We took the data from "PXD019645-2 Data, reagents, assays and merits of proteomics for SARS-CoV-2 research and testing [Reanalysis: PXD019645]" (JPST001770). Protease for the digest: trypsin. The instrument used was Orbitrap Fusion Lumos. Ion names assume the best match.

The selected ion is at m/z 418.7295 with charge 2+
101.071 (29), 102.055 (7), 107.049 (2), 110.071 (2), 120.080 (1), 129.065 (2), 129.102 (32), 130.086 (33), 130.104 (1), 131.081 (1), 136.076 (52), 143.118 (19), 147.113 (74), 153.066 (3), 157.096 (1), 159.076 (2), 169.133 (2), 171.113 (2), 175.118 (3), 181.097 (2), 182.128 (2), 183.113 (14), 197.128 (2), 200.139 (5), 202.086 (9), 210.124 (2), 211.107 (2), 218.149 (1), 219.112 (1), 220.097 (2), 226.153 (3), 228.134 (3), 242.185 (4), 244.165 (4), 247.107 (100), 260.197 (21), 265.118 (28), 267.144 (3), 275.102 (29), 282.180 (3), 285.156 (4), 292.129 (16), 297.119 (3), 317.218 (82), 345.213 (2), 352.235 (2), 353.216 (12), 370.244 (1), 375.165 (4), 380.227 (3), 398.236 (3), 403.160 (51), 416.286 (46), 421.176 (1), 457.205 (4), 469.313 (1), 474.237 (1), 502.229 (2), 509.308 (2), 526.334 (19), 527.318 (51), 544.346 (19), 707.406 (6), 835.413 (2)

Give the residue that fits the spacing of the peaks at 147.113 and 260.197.
Taking the difference yields 113.084, in agreement with leucine or isoleucine (L/I), residue mass 113.084.

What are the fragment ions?
y_1 +K 147.113, y_2 +I 260.197, y_3 +G 317.218, y_4 +V 416.286, y_5 +Q 544.346, y_6 +Y 707.406, y_1-18 129.102, y_1-17 130.086, y_2-18 242.185, y_5-17 527.318, b_2-18 275.102, b_3-18 403.160, b_4-18 502.229, a_1 102.055, a_2 265.118, int GI-28 143.118, int VG 157.096, int GI 171.113, int QV-28 200.139, int QV 228.134, int QVG 285.156, int YQ 292.129, immonium Q 101.071, immonium Y 136.076, y_1-18+i 130.104

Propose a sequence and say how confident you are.
EYQVGIK
Conf.: 0.99

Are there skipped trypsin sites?
There are none.